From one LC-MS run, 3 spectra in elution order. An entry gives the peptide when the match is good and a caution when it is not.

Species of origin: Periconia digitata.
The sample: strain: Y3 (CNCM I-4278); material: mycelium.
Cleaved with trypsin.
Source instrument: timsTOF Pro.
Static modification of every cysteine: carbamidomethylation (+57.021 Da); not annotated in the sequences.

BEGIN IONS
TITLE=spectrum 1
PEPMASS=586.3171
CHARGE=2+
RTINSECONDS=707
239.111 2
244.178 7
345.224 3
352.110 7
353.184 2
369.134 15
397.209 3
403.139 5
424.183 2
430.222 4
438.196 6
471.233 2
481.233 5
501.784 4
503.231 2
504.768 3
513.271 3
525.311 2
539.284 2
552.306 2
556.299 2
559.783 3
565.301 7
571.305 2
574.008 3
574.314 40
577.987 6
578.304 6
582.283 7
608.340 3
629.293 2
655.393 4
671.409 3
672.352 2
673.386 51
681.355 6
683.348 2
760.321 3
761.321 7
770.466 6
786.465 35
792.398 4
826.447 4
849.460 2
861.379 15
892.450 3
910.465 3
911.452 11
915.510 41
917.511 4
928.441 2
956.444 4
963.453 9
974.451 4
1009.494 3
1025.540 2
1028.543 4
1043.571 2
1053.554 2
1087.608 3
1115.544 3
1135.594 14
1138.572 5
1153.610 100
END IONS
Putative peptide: QQELVTQTPK
Estimated probability: 95%
Ion assignments: 673.39 -> y6, 915.51 -> y8, 574.31 -> y5, 786.47 -> y7, 369.13 -> b3-NH3, 911.45 -> b8-NH3, 681.36 -> b6-H2O, 481.23 -> b4-H2O, 910.47 -> b8-H2O, 1025.54 -> b9, 239.11 -> b2-H2O, 556.30 -> y5-H2O, 1043.57 -> y9

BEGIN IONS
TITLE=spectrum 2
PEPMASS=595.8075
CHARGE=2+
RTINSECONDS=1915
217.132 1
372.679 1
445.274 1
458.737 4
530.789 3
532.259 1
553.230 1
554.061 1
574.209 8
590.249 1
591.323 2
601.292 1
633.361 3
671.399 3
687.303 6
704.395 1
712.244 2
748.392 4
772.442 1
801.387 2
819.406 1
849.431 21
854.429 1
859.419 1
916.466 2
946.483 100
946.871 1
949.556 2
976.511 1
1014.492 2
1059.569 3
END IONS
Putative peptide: no reliable match

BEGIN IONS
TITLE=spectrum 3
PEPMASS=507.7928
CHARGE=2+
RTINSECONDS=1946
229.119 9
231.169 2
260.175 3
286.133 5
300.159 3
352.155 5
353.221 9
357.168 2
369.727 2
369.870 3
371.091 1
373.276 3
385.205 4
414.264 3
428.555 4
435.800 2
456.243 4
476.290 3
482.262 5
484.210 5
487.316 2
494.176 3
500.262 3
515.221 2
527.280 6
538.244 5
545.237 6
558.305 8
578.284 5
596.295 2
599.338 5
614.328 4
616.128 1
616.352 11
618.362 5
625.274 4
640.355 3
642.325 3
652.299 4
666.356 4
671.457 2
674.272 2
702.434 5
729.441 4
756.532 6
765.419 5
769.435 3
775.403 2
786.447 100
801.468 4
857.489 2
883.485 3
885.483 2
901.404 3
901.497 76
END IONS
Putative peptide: no peptide assigned